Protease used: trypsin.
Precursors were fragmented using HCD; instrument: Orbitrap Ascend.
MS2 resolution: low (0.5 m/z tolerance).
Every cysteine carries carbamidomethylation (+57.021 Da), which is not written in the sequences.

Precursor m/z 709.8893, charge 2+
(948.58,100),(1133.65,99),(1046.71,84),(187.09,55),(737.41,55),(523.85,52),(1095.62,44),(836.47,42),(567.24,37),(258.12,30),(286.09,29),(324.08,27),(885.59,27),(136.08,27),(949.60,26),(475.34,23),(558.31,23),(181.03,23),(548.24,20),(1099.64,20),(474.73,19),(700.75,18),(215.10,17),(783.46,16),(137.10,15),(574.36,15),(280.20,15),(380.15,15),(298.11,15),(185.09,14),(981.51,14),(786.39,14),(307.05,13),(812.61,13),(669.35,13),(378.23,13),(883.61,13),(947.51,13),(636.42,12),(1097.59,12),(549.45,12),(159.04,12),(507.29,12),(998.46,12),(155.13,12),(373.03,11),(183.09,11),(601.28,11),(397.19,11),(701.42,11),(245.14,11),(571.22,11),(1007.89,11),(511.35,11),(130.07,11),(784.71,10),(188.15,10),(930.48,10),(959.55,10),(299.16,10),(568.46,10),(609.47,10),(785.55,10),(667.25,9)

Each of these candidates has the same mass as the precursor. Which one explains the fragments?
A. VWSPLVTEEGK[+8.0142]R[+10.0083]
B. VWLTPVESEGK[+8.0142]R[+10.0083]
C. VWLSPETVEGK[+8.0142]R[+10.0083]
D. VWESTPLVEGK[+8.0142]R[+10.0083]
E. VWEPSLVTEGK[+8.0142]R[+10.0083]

Option A: VWSPLVTEEGK[+8.0142]R[+10.0083]. Matched b and y ion counts: 15 for A, 6 for B, 7 for C, 7 for D and 6 for E.

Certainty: 0.99
Labelled peaks: 185.09 is y1, 378.23 is y3, 507.29 is y4, 636.42 is y5, 737.41 is y6, 836.47 is y7, 949.60 is y8, 475.34 is y8^2+, 1046.71 is y9, 523.85 is y9^2+, 1133.65 is y10, 567.24 is y10^2+, 286.09 is b2, 783.46 is b7, 258.12 is a2, 159.04 is Imm-W